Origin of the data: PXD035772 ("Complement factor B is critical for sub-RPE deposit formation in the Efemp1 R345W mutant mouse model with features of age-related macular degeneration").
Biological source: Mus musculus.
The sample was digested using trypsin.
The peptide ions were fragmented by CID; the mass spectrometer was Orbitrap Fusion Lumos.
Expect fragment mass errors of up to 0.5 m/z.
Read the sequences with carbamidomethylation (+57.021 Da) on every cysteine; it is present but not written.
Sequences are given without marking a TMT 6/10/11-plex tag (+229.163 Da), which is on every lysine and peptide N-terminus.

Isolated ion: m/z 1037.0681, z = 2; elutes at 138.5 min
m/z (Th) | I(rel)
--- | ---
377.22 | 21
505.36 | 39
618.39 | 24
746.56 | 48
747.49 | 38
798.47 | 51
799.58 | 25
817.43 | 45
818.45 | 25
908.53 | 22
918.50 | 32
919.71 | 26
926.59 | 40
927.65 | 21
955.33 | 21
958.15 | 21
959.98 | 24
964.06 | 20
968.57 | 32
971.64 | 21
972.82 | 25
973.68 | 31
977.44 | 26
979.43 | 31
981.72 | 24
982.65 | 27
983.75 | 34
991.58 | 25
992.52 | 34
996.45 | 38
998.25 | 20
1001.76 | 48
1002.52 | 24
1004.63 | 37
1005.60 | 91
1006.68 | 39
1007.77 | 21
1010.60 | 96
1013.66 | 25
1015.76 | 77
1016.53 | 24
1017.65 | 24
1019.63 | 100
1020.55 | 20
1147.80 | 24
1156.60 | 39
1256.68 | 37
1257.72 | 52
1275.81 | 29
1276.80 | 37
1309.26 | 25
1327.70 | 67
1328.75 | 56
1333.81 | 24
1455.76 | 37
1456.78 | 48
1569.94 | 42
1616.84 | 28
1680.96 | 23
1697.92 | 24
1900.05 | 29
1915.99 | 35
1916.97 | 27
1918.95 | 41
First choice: FQLQATTQQGPGEAIVR
Match confidence: almost certain
Modifications: only the fixed ones | Monoisotopic mass: 2072.1217 Da | Explained intensity: 36% | Cleavages seen: 9 of 16 | Precursor neutral mass: 2072.122 Da | Order not shown by the fragments: G10-R17
Peaks accounted for: b1 = 377.22; b2 = 505.36; b3 = 618.39; b4 = 746.56; y8 = 798.47; b5 = 817.43; b5 isotope = 818.45; y9-H2O = 908.53; b6 = 918.50; y9 = 926.59; y9 isotope = 927.65; a7 = 991.58; b7 = 1019.63; b7 isotope = 1020.55; b8 = 1147.80; y12 = 1256.68; b9-H2O = 1257.72; b9 = 1275.81; y13 = 1327.70; y13 isotope = 1328.75; y14 = 1455.76